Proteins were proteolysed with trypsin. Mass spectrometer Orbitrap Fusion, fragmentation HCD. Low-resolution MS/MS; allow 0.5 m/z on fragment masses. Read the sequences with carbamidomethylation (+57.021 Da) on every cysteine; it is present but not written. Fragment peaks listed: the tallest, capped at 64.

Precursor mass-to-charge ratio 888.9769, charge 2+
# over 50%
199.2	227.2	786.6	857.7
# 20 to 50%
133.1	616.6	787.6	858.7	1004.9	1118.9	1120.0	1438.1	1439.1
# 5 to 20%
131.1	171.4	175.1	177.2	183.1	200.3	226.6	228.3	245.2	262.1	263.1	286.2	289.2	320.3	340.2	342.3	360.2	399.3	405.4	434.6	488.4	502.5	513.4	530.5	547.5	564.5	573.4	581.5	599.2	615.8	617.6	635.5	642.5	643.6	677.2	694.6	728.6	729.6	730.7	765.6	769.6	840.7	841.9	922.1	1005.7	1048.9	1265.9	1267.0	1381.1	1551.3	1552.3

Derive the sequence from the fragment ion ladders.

From precursor m/z 888.9769 and charge 2+, the neutral mass comes to 1775.939 Da.

y ladder (C-terminus first), start = water + proton (19.018):
y1 175.1: +156.1 = R
y2 289.2: +114.1 = N
y3 360.2: +71.0 = A
y4 488.4: +128.2 = K/Q
y5 616.6: +128.2 = K/Q
y6 729.6: +113.0 = L/I
y7 786.6: +57.0 = G
y8 857.7: +71.1 = A
y9 1004.9: +147.2 = F
y10 1118.9: +114.0 = N
y11 1265.9: +147.0 = F
y12 1381.1: +115.2 = D
y13 1438.1: +57.0 = G
Final y -> MH+: 338.8 = an open gap

b series, N-terminal residue first, counted from a proton (1.007):
b2 227.2: +226.2 = a gap consistent with E + P, or L/I + L/I
b 1048.9: +821.7 = an open gap

Joining the ladders at b 227.2 and y 1438.1: 112.7 = L/I

Together the steps give <226.2>LGDFNFAGL(K/Q)(K/Q)ANR, with each open stretch written as its mass. Any L could be I.

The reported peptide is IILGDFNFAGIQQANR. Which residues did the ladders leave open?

226.2: II, 226.168 by calculation
The peptide's calculated mass is 1775.932 Da.

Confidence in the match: 99%
Explained peaks: 175.1 is y1 | 199.2 is a2 | 227.2 is b2 | 289.2 is y2 | 342.3 is y3-H2O | 360.2 is y3 | 488.4 is y4 | 616.6 is y5 | 617.6 is y5 iso1 | 729.6 is y6 | 730.7 is y6 iso1 | 769.6 is y7-NH3 | 786.6 is y7 | 787.6 is y7 iso1 | 840.7 is y8-NH3 | 857.7 is y8 | 858.7 is y8 iso1 | 1004.9 is y9 | 1005.7 is y9 iso1 | 1048.9 is b10 | 1118.9 is y10 | 1120.0 is y10 iso1 | 1265.9 is y11 | 1267.0 is y11 iso1 | 1381.1 is y12 | 1438.1 is y13 | 1439.1 is y13 iso1